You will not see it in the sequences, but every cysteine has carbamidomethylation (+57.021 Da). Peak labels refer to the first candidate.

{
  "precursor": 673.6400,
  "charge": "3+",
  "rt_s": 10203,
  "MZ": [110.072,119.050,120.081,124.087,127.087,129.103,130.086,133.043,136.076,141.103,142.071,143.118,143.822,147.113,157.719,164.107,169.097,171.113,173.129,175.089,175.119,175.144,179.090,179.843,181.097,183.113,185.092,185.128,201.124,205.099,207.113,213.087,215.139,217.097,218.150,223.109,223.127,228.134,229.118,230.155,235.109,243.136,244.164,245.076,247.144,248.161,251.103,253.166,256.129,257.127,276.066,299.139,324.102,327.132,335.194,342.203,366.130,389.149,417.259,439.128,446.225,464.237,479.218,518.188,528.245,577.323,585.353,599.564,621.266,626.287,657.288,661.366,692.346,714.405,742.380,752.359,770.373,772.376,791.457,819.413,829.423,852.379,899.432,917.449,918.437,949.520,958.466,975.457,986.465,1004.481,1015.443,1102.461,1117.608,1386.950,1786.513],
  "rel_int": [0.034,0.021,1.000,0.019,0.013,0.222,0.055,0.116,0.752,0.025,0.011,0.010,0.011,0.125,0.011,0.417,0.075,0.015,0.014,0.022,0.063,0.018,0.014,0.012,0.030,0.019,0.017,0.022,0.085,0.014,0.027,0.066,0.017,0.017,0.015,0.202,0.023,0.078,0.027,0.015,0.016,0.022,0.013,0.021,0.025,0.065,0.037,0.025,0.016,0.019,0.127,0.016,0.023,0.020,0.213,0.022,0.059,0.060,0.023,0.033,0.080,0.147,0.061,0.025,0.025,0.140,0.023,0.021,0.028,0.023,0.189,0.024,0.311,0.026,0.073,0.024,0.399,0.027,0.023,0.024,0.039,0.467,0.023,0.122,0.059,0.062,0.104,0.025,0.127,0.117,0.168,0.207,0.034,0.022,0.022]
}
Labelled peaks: 147.113 is y1+ +K, 248.161 is y2+ +T, 335.194 is y3+ +S, 464.237 is y4+ +E, 577.323 is y5+ +I, 692.346 is y6+ +D, 852.379 is y7+ +C, 1015.443 is y8+ +Y, 657.288 is b5+, 770.373 is b6+ +L, 917.449 is b7+ +F, 1004.481 is b8+ +S, 129.103 is y1-H2O+, 130.086 is y1-NH3+, 446.225 is y4-H2O+, 752.359 is b6-H2O+, 899.432 is b7-H2O+, 986.465 is b8-H2O+, 742.380 is a6+, 201.124 is DL-CO internal, 207.113 is FS-CO internal, 215.139 is IE-CO internal, 217.097 is FS-H2O internal, 223.109 is YS-CO internal, 229.118 is DL internal, 235.109 is FS internal, 243.136 is IE internal, 251.103 is YS internal, 276.066 is CD internal, 299.139 is YY-CO internal, 324.102 is YC internal, 327.132 is YY internal, 366.130 is YSD internal, 389.149 is CDI internal, 439.128 is YCD internal, 479.218 is YSDL internal, 120.081 is imm(F), 133.043 is imm(C(cam)), 136.076 is imm(Y)
Possible identities:
  KYYSDLFSYCDIESTK, 99%
Modifications: only the fixed ones
Elemental formula: C91H131N19O31S
Backbone bonds with an ion: 11 of 15
Protein's organism: Homo sapiens
Precursor neutral mass: 2017.898 Da

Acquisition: Taxonomy: Homo sapiens. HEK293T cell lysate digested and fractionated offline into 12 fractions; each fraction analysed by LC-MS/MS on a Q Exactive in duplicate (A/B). Method used for fragmentation: HCD.